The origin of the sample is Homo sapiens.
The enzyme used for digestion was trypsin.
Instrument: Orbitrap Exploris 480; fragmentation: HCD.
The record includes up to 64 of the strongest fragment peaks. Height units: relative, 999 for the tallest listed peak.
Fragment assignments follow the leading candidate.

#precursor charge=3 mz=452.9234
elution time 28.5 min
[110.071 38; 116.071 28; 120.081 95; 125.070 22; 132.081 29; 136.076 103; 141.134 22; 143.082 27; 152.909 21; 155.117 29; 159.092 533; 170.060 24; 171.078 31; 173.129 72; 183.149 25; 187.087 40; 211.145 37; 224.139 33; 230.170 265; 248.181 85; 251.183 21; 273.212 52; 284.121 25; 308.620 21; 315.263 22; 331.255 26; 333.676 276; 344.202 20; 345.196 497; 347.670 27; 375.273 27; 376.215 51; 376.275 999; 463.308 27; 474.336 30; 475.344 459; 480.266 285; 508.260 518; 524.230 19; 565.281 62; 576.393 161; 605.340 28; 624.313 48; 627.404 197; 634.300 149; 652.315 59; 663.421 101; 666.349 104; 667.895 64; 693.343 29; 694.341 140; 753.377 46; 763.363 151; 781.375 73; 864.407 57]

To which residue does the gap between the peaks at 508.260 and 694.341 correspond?
Delta = 186.081; match: tryptophan (W) (residue mass 186.079).

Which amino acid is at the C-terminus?
K, that is, lysine.

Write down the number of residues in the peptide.
Residue count: 7.

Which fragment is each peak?
y1 +K(tmt)	376.275
y2 +V	475.344
y3 +T	576.393
y4 +S	663.421
b1 +(tmt)-D	345.196
b2 +Y	508.260
b3 +W	694.341
b4 +S	781.375
b4-18	763.363
b5-18	864.407
a2	480.266
a3	666.349
a4	753.377
imm. Y	136.076
imm. W	159.092
intact tag	230.170

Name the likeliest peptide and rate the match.
(tmt)-DYWSTVK(tmt) (99%)

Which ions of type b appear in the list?
b1, b2, b3 and b4.